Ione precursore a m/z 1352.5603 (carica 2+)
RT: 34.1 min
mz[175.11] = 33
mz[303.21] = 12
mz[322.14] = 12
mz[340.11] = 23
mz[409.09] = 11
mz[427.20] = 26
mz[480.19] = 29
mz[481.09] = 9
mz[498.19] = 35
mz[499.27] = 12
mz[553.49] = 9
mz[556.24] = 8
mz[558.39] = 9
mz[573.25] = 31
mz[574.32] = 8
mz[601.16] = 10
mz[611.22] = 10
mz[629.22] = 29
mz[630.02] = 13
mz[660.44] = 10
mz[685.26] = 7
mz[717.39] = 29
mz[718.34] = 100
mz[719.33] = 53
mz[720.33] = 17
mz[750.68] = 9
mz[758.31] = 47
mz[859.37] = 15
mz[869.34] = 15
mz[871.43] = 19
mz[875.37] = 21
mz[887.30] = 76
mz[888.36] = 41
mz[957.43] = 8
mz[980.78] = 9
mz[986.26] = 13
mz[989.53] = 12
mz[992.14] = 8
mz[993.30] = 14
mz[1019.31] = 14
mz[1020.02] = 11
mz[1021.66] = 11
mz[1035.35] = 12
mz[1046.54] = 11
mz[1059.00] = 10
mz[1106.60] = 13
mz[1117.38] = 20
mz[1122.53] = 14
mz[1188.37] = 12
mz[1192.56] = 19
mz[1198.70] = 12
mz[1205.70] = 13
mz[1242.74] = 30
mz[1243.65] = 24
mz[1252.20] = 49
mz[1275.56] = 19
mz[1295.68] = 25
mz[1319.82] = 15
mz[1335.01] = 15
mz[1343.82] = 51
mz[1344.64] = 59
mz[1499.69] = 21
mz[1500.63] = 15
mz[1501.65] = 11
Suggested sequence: DSHSAMEEPTGSEASAQNGTGSPWDR [confident]
Modified residues: none
Formula: C108H162N34O46S
Error: -1.6 ppm
Matched intensity: 48%
Bond coverage: 14 of 25
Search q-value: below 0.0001
Protein: Pleckstrin homology domain-containing family G member 3 (Plekhg3, Q4VAC9)
Measured neutral mass: 2703.106 Da
Stretches of unproven order: D1-H3, P9-A14, S15-A16, G19-T20, P23-D25
What each peak is: 175.11: y1; 322.14: b3-H2O; 340.11: b3; 409.09: b4-H2O; 427.20: b4; 480.19: b5-H2O; 481.09: b5-H2O iso1; 498.19: b5; 499.27: b5 iso1; 556.24: y4-NH3; 573.25: y4; 574.32: y4 iso1; 601.16: a6; 611.22: b6-H2O; 629.22: b6; 630.02: b6 iso1; 660.44: y5; 717.39: y6; 758.31: b7; 859.37: a8; 869.34: b8-H2O; 875.37: y8; 887.30: b8; 888.36: b8 iso1; 989.53: y9; 1117.38: y10; 1275.56: y12; 1343.82: parent-H2O(2+)

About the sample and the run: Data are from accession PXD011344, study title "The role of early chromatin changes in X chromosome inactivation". The sample material stems from Mus musculus. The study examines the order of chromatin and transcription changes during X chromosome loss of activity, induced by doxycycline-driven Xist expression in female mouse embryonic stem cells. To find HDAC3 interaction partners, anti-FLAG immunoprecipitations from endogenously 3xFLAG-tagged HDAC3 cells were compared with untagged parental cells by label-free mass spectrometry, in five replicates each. The peptides come from proteins digested with trypsin. The mass spectrometer used was Orbitrap Fusion, with HCD as the fragmentation method. Fragment masses are of low resolution, good to about 0.5 m/z.